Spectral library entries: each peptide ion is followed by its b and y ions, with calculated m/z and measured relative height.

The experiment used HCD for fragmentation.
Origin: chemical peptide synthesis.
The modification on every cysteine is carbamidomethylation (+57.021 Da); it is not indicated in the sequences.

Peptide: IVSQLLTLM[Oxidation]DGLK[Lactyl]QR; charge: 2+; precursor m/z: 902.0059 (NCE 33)
175.12 283 y(1)
213.16 572 b(2)
300.19 92 b(3)
303.18 249 y(2)
428.25 460 b(4)
468.23 21 y(7)²⁺
503.29 334 y(3)
524.78 23 y(8)²⁺
541.33 341 b(5)
616.38 72 y(4)
654.42 41 b(6)
673.40 999 y(5)
755.47 18 b(7)
788.43 414 y(6)
935.46 547 y(7)
1048.55 467 y(8)
1149.59 974 y(9)
1262.68 726 y(10)
1375.76 290 y(11)
1503.82 30 y(12)
1590.85 137 y(13)

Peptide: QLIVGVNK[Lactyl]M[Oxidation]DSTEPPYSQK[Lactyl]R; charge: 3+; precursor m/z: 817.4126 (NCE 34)
175.12 226 y(1)
242.15 181 b(2)
355.23 168 b(3)
375.24 45 y(2)
425.72 183 y(6)²⁺
454.30 40 b(4)
474.25 673 y(7)²⁺
503.29 51 y(3)
511.32 28 b(5)
590.33 125 y(4)
610.39 27 b(6)
753.39 118 y(5)
850.44 401 y(6)
947.49 999 y(7)
1076.54 107 y(8)
1177.58 57 y(9)
1264.62 29 y(10)
1379.64 31 y(11)

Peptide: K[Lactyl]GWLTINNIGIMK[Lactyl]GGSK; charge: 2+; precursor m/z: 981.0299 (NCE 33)
147.11 97 y(1)
258.14 583 b(2)
444.22 999 b(3)
548.30 87 y(5)
556.81 151 b(9)²⁺
557.31 111 b(4)
999.53 128 b(8)
1112.61 215 b(9)